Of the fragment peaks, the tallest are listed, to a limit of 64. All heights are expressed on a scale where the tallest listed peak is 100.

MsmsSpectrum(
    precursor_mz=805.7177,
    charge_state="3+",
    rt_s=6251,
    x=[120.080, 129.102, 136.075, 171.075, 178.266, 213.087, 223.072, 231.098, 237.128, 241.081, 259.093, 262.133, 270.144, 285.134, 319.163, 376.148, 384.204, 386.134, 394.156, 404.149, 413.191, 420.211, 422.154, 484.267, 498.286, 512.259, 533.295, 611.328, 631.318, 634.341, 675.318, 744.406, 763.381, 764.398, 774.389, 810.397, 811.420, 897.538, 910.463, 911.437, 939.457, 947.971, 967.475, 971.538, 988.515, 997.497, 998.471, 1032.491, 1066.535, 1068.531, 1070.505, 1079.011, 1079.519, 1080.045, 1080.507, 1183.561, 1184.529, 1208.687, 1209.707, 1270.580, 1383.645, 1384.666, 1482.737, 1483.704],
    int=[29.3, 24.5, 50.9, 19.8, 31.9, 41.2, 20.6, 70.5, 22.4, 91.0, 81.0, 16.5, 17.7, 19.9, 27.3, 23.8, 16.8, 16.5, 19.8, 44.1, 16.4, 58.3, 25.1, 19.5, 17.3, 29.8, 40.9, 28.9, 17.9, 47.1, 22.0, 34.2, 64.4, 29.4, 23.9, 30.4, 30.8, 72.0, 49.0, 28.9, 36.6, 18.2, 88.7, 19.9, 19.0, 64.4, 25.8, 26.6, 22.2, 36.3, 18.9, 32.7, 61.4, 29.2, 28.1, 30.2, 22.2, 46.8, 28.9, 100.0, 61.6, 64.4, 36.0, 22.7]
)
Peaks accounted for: y3 +GDK (319.16), y4 +T (420.21), y5 +L (533.30), y6 +T (634.34), y7 +E (763.38), y8 +F (910.46), y9 +G (967.48), y10 +T (1068.53), y11 +D (1183.56), y12 +S (1270.58), y13 +L (1383.65), y14 +V (1482.74), y15(2+) +H (810.40), y17(2+) +QF (947.97), y18(2+) +V (997.50), y19(2+) +Y (1079.01), b2 +(+42.01)-DT (259.09), b3 +Y (422.15), b8 (1032.49), b17(2+) (998.47), y1-18 (129.10), y17-17(2+) (939.46), y19-17(2+) (1070.51), b2-18 (241.08), b3-18 (404.15), a2 (231.10), a3 (394.16), int FH (285.13), int FHV (384.20), int QFH (413.19), int VQFH (512.26), imm F (120.08), imm Y (136.08), y19(2+) 13C (1079.52)
Peptide: (+42.01)-DTYVQFHVLSDTGFETLTGDK
Match probability: 0.55
Also possible: other [0.45]
Observed mass: 2414.131 Da

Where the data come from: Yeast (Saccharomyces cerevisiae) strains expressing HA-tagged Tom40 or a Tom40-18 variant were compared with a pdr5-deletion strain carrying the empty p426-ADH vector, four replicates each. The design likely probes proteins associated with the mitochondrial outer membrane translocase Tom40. The sample: organism: Saccharomyces cerevisiae. Proteins were subjected to digestion with trypsin. The spectra were recorded with HCD fragmentation.